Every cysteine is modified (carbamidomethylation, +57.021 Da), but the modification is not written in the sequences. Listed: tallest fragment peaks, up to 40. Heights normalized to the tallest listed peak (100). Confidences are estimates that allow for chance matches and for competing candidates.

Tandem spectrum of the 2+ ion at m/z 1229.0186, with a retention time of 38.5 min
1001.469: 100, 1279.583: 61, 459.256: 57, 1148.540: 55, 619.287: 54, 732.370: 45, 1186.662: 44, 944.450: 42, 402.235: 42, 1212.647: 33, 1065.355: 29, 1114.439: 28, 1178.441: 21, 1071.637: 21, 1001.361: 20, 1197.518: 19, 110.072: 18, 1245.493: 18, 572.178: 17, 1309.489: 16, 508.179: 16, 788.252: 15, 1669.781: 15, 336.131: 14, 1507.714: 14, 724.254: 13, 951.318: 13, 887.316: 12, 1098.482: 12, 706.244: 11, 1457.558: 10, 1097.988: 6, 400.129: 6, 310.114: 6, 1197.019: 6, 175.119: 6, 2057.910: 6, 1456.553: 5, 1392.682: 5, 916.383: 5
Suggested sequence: DM[Oxidation]HGDSEYNIMFGPDICGPGTK
Chance of being right: 90%
Modifications: oxidation on M2
Mass error: +5.8 ppm
Backbone bonds with an ion: 14 of 21
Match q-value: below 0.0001
Protein's organism: Mus musculus
Measured neutral mass: 2456.023 Da
Order not fixed by the main ion series: D1-M2, G4-D5, S6-E7, P14-D15, P19-K22
Peak assignments:
1001.469: y10+
1279.583: y12+
459.256: y5+
1148.540: y11+
619.287: y6+
732.370: y7+
944.450: y9+
402.235: y4+
1065.355: b9+
1114.439: b10-CH4SO+
1178.441: b10+
1001.361: b9-CH4SO+
110.072: Imm-H
1245.493: b11-CH4SO+
572.178: b5+
1309.489: b11+
508.179: b5-CH4SO+
788.252: b7+
1669.781: y15+
336.131: b3-CH4SO+
724.254: b7-CH4SO+
951.318: b8+
887.316: b8-CH4SO+
1098.482: y20++ isotope
1097.988: y20++
400.129: b3+
310.114: internal HGD
1197.019: prec-CH4SO++
2057.910: y19+
1456.553: b12+
1392.682: y13+

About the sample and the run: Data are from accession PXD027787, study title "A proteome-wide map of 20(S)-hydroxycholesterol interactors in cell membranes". The specimen is from Mus musculus. Biotinylated probe pulldowns from NIH3T3 cell lysates; on-bead reduction, alkylation and trypsin digestion; C18 stage-tip desalting; TMT6/TMT10 labelling or label-free; Orbitrap Eclipse with real-time search and Q Exactive HF. Recorded for this sample: strain: NIH3T3; material: cell lysate; extract: biotinylated 20(S)-hydroxycholesterol probe pulldown. Enzyme used for proteolysis: trypsin. Dissociation method: HCD.